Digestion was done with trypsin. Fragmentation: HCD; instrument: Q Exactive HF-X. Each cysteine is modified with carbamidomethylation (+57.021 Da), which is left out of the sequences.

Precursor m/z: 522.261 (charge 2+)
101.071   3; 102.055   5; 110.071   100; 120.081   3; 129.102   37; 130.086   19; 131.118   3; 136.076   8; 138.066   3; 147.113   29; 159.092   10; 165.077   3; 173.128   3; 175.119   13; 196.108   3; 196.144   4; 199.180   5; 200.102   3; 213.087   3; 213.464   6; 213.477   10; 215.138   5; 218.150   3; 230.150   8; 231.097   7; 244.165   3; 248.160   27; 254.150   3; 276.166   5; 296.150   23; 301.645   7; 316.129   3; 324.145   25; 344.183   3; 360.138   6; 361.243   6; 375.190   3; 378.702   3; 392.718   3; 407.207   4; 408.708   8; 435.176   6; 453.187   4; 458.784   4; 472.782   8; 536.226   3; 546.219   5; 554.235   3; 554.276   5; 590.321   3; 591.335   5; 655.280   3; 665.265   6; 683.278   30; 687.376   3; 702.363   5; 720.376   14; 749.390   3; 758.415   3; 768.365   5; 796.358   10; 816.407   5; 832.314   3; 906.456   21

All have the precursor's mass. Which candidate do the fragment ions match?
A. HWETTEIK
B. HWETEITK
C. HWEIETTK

The peptide is HWETEITK (B).

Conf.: 99%
Ions assigned: 110.071: immonium H, 129.102: y1-H2O, 683.278: b5, 147.113: y1, 248.160: y2, 324.145: b2, 296.150: a2, 906.456: y7, 130.086: y1-NH3, 720.376: y6, 159.092: immonium W, 796.358: b6, 230.150: y2-H2O, 231.097: int(ET), 665.265: b5-H2O, 361.243: y3, 435.176: b3-H2O, 360.138: int(ETE), 102.055: immonium E, 702.363: y6-H2O, 768.365: a6, 215.138: int(IT), 591.335: y5, 546.219: int(WETE), 453.187: b3, 536.226: b4-H2O, 316.129: int(WE), 213.087: int(ET-H2O), 655.280: a5, 554.235: b4, 344.183: int(TEI)